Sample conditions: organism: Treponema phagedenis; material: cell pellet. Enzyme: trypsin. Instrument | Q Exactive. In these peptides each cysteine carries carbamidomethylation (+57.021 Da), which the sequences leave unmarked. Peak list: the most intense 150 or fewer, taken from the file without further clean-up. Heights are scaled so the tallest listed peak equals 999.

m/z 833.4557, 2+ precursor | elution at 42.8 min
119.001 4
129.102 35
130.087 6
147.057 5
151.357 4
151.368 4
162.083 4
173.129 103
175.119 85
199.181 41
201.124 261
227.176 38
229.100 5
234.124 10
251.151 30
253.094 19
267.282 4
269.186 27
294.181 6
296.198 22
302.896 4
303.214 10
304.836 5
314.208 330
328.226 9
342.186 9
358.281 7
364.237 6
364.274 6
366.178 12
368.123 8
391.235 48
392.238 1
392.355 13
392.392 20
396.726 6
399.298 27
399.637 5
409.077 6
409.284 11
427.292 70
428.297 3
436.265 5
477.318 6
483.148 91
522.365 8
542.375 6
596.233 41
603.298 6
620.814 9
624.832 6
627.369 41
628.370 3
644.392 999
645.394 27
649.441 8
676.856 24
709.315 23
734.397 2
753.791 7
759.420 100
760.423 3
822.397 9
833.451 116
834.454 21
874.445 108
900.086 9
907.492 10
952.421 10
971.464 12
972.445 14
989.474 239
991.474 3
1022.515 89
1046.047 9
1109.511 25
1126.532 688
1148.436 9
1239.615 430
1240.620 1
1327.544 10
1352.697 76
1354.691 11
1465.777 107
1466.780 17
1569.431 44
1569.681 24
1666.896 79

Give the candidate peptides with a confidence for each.
TVLILHDDDPMLKR (confidence 99%)

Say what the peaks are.
173.129 [a2], 175.119 [y1], 199.181 [internal LI-CO], 201.124 [b2], 227.176 [internal LI], 229.100 [internal PM], 251.151 [internal LH], 253.094 [internal HD], 296.198 [b3-H2O], 303.214 [y2], 314.208 [b3], 342.186 [internal PML], 364.237 [internal ILH], 366.178 [internal LHD], 368.123 [internal HDD], 399.298 [a4], 409.284 [b4-H2O], 427.292 [b4], 428.297 [b4 iso1], 477.318 [internal LILH], 483.148 [internal HDDD], 522.365 [b5-H2O], 627.369 [y5-NH3], 628.370 [y5-NH3 iso1], 644.392 [y5], 645.394 [y5 iso1], 676.856 [y11++], 759.420 [y6], 760.423 [y6 iso1], 833.451 [precursor++], 874.445 [y7], 907.492 [b8], 971.464 [y8-H2O], 972.445 [y8-NH3], 989.474 [y8], 1022.515 [b9], 1109.511 [y9-NH3], 1126.532 [y9], 1239.615 [y10], 1240.620 [y10 iso1], 1352.697 [y11], 1465.777 [y12], 1466.780 [y12 iso1]

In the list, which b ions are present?
b2, b3, b4, b8 and b9.

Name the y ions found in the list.
y1, y2, y5, y6, y7, y8, y9, y10, y11 and y12.

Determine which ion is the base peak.
m/z 644.392 is assigned as y5, that is, the last 5 residues (PMLKR), charge 1+.

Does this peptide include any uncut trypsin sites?
No cut occurred after K13, so the count is 1.